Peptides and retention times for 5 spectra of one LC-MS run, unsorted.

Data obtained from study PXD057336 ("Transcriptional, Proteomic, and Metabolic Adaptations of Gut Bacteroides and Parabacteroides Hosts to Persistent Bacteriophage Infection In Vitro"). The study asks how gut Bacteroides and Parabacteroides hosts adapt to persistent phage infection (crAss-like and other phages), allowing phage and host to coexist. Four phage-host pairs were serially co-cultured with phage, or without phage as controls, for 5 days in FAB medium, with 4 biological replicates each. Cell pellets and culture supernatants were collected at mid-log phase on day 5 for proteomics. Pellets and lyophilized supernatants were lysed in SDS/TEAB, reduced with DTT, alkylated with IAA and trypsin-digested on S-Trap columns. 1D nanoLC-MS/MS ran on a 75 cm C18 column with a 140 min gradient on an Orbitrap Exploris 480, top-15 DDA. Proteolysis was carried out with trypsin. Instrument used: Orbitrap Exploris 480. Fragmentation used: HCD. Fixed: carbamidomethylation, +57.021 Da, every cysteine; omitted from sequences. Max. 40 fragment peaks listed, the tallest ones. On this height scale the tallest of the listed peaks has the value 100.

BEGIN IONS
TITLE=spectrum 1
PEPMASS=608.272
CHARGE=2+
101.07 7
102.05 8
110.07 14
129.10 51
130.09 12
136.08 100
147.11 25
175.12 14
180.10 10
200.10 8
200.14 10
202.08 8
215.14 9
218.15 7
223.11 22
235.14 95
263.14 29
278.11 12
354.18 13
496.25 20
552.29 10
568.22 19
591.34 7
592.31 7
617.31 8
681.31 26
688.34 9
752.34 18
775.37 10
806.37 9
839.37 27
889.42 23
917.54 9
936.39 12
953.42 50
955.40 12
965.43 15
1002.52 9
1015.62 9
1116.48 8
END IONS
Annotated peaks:
ion	m/z
y(1)-H2O	129.10
y(1)-NH3	130.09
Y immonium	136.08
y(1)	147.11
NS internal	202.08
a(2)	235.14
b(2)	263.14
YN internal	278.11
y(4)	568.22
y(5)-CH4SO	617.31
y(5)	681.31
y(6)-CH4SO	688.34
y(6)	752.34
y(7)-CH4SO	775.37
y(7)	839.37
y(8)-CH4SO	889.42
y(8)-NH3	936.39
y(8)	953.42
y(9)	1116.48
Shortlist:
#1 VYNSALNM[Oxidation]CK, probability 0.90
tR = 46.3 min

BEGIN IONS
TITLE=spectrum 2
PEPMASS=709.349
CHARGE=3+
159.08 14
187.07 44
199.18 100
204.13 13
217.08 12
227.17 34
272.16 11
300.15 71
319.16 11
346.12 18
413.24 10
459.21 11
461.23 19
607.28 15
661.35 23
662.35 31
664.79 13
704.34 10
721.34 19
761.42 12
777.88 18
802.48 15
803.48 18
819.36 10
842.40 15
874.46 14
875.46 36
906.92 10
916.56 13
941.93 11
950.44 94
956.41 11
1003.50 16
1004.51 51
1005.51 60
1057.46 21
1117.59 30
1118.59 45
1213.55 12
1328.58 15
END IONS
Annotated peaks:
ion	m/z
a(2)	199.18
SE internal	217.08
b(2)	227.17
SEE internal	346.12
ISEE internal	459.21
y(11)++	607.28
y(12)++	664.79
y(6)	704.34
y(13)++	721.34
y(14)++	777.88
y(7)	819.36
y(15)++	842.40
y(16)++	906.92
y(17)-NH3++	941.93
y(17)++	950.44
y(8)	956.41
y(9)	1057.46
y(11)	1213.55
y(12)	1328.58
Shortlist:
#1 LISEELLDGVTHDAQENSR, probability 0.99
Probably co-isolated: DALLENVTVAADGK (2+, m/z 708.37): b(2) 187.07, y(2) 204.13, b(3) 300.15, y(3) 319.16, b(4) 413.24, y(5) 461.23, y(7) 661.35, y(9) 874.46, y(10) 1003.50
tR = 75.9 min

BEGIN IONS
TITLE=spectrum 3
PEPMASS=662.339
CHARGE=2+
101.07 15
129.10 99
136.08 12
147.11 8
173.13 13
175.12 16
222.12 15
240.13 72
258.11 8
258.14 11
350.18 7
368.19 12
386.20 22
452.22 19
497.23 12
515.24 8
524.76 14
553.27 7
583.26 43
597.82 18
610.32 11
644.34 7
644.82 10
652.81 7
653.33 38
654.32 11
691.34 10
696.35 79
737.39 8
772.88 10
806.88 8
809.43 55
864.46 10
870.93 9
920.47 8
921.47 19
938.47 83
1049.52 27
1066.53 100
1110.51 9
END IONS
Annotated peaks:
ion	m/z
Q immonium	101.07
Y immonium	136.08
y(1)	175.12
b(2)-H2O	240.13
QE internal	258.11
b(2)	258.14
b(3)-H2O	368.19
b(3)	386.20
y(3)	452.22
b(4)-H2O	497.23
b(4)	515.24
y(8)-H2O++	524.76
y(4)	583.26
y(9)++	597.82
b(5)-H2O	610.32
prec-H2O++	653.33
y(5)	696.35
y(6)	809.43
y(7)-H2O	920.47
y(7)	938.47
y(8)	1066.53
Shortlist:
#1 EKQEILMNYR, probability 0.99
tR = 48.1 min

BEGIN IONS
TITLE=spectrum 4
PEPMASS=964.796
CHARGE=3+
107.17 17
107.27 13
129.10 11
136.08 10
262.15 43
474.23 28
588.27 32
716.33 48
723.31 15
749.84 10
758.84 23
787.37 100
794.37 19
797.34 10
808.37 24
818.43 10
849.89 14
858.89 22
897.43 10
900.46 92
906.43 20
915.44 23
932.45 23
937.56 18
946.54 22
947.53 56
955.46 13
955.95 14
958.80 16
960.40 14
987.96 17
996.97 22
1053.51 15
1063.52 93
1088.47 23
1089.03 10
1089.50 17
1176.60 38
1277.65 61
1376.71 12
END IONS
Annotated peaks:
ion	m/z
Y immonium	136.08
y(2)	262.15
y(4)	474.23
y(5)	588.27
y(6)	716.33
b(13)++	723.31
b(14)-H2O++	749.84
b(14)++	758.84
y(7)	787.37
b(7)	797.34
b(15)++	808.37
b(16)-H2O++	849.89
b(16)++	858.89
y(8)	900.46
b(17)-H2O++	906.43
b(17)++	915.44
b(8)	960.40
b(18)-H2O++	987.96
b(18)++	996.97
b(19)++	1053.51
y(9)	1063.52
b(9)	1088.47
b(20)++	1089.03
y(10)	1176.60
y(11)	1277.65
y(12)	1376.71
Shortlist:
#1 ESLNDTHYQGGKDAVTLYLAQNPDSR, probability 0.99
tR = 64.3 min

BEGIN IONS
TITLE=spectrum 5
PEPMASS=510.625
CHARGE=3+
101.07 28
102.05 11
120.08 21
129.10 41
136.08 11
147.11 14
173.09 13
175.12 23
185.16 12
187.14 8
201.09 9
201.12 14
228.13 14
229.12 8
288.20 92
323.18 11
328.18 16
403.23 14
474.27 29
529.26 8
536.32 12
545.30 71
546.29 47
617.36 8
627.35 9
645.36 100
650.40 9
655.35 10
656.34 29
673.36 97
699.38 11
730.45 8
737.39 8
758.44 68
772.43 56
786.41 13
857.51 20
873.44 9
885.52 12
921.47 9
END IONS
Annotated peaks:
ion	m/z
Q immonium	101.07
y(1)	175.12
DL-CO internal	201.12
QV internal	228.13
DL internal	229.12
y(2)	288.20
b(6)++	323.18
y(6)-H2O++	328.18
y(3)	403.23
y(4)	474.27
b(5)-NH3	529.26
y(5)	545.30
b(5)	546.29
a(6)	617.36
b(6)-H2O	627.35
b(6)	645.36
y(6)-H2O	655.35
y(6)-NH3	656.34
y(6)	673.36
a(7)	730.45
b(7)	758.44
y(7)	772.43
b(8)	857.51
y(8)	885.52
Shortlist:
#1 KTSTQVLVQAADLR, probability 0.99
Probably co-isolated: M[Oxidation]SSYFLTR (2+, m/z 510.74): y(4) 536.32, y(5) 699.38, y(6) 786.41, y(7) 873.44
tR = 54.0 min